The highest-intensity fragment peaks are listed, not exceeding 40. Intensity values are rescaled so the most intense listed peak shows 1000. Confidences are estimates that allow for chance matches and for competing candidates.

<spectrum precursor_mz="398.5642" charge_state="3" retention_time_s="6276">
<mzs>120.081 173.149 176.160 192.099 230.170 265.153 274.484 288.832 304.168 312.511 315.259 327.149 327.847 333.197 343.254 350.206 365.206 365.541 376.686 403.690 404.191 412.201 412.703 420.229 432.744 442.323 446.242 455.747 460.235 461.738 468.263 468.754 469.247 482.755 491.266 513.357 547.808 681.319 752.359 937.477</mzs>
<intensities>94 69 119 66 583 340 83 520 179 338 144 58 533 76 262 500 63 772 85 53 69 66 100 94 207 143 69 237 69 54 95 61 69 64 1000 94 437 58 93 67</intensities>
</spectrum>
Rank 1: [+229.1629]-LVAAGSYQR 0.75
Measured neutral mass: 1192.671 Da
Ion assignments: 681.319: y6; 752.359: y7; 376.686: y7++; 343.254: b1; 442.323: b2; 513.357: b3; 315.259: a1; 230.170: intact tag

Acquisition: Sampled organism(s): Canis lupus familiaris. Recorded for this sample: material: blood plasma. Proteolytic enzyme: trypsin. Data were collected on Q Exactive Plus.